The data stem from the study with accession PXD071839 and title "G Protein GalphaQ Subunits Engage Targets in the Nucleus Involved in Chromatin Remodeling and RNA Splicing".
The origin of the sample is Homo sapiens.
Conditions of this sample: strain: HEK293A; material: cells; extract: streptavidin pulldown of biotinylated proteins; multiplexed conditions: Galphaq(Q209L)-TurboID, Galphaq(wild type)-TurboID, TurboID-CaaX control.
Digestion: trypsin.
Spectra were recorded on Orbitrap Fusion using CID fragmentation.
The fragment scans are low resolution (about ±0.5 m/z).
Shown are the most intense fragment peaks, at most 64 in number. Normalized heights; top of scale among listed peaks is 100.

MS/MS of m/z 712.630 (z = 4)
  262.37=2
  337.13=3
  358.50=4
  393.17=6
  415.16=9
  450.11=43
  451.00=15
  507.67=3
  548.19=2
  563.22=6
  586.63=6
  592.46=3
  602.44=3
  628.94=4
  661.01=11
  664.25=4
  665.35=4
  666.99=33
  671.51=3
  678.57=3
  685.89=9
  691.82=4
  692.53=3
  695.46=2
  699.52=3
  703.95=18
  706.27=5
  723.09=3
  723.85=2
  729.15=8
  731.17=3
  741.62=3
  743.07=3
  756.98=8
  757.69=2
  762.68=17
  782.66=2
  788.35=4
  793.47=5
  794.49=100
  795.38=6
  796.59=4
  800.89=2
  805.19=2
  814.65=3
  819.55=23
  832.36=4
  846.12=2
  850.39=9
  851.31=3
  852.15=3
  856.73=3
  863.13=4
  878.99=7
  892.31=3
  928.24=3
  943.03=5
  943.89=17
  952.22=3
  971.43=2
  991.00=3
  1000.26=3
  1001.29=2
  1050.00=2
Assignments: y3 +MSR at 393.17, y4 +G at 450.11, y5 +L at 563.22, y6 +T at 664.25, y7 +E at 793.47, y8 +G at 850.39, b3 +[TMTpro]-LIA at 602.44, b14^2 at 878.99, b15^2 +Q at 943.03, y8-H2O at 832.36, y4+i at 451.00, y8+i at 851.31
Top candidate: [TMTpro]-LIALLANGEFHSGEQLGETLGMSR (highly likely, 90%)
Modified residues: a TMTpro tag on the N-terminus | Theoretical neutral mass: 2846.4921 Da | Intensity explained: 22% | Protein's organism: Escherichia coli | Precursor neutral mass: 2846.491 Da | Residues the ladder does not order: L1-A3, L4-E14, M22-R24